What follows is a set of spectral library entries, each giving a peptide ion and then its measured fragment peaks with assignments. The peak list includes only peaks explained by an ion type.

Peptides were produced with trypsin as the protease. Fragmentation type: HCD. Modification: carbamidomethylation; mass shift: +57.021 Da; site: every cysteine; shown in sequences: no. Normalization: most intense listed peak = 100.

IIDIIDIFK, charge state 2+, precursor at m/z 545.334
120.081|22.51 (F immonium)
129.102|13.11 (y1-H2O)
147.113|11.20 (y1)
199.181|100.00 (a2)
201.125|12.95 (int. ID-CO)
227.176|20.06 (b2)
229.120|23.19 (int. ID)
294.182|19.27 (y2)
342.203|23.91 (b3)
407.267|13.09 (y3)
457.229|30.64 (int. DIID)
522.297|11.80 (y4)
748.467|14.89 (y6)
863.483|46.73 (y7)
976.573|13.16 (y8)
ID confidence: confident

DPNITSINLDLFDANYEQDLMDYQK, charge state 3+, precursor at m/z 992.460
212.103|31.59 (int. PN)
213.086|27.37 (b2)
228.135|37.72 (int. NI)
229.117|18.77 (int. LD)
244.094|19.80 (int. QD)
263.104|29.49 (int. FD)
325.186|21.70 (int. PNI)
327.130|46.39 (b3)
412.219|55.81 (a4)
438.235|67.38 (y3)
440.215|93.99 (b4)
541.261|54.20 (b5)
553.262|93.36 (y4)
610.280|45.97 (b6-H2O)
684.305|83.15 (y5)
723.372|58.45 (b7-H2O)
741.386|29.27 (b7)
797.386|69.43 (y6)
855.417|51.07 (b8)
895.393|21.89 (y7-NH3)
912.414|69.14 (y7)
1023.448|27.93 (y8-NH3)
1040.481|62.11 (y8)
1083.531|81.20 (b10)
1169.520|100.00 (y9)
1196.606|27.95 (b11)
1332.577|57.52 (y10)
1446.620|48.49 (y11)
1632.684|30.13 (y13)
ID confidence: confident

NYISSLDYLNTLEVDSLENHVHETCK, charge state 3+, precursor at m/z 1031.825
250.119|100.00 (a2)
278.115|51.76 (b2)
391.199|43.19 (b3)
408.190|7.80 (y3)
537.232|8.92 (y4)
674.294|18.46 (y5)
773.365|8.93 (y6)
1004.464|7.36 (y17-NH3²⁺)
1012.979|11.63 (y17²⁺)
1024.467|10.68 (y8)
1069.518|9.28 (b9)
1153.509|7.83 (y9)
1208.561|11.01 (y20²⁺)
1308.613|8.29 (y22²⁺)
1352.141|15.59 (y23²⁺)
1468.649|16.71 (y12)
1567.726|13.73 (y13)
1696.756|16.54 (y14)
1809.825|7.15 (y15)
2024.926|7.08 (y17)
ID confidence: confident

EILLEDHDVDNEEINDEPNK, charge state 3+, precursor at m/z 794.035
199.181|6.57 (int. IL-CO)
212.103|13.78 (int. PN)
215.139|100.00 (a2)
225.124|6.22 (b2-H2O)
227.176|5.46 (int. IL)
243.134|37.48 (b2)
244.092|7.72 (int. NE)
244.133|5.73 (y4²⁺)
261.155|11.79 (y2)
338.207|16.49 (b3-H2O)
341.184|7.75 (y3-NH3)
356.217|10.02 (b3)
358.209|71.63 (y3)
359.120|6.29 (int. DNE)
469.240|10.83 (y4-H2O)
487.251|11.04 (y4)
602.276|16.88 (y5)
699.296|5.32 (y6-NH3)
703.308|5.17 (b12-NH3²⁺)
716.322|50.68 (y6)
829.402|30.47 (y7)
938.406|6.20 (b16-H2O²⁺)
947.449|8.23 (b8-H2O)
947.884|5.14 (y16-NH3²⁺)
958.450|18.74 (y8)
965.449|6.67 (b8)
1046.525|7.16 (b9-H2O)
1051.456|6.36 (b18-H2O²⁺)
1069.478|17.69 (y18²⁺)
1161.539|7.65 (b10-H2O)
1179.537|7.62 (b10)
1180.532|8.61 (b10 13C)
1275.580|9.99 (b11-H2O)
1293.605|6.82 (b11)
1404.631|5.27 (b12-H2O)
1422.650|6.93 (b12)
1530.631|5.18 (y13)
1534.658|8.08 (b13-NH3)
1551.706|7.48 (b13)
ID confidence: confident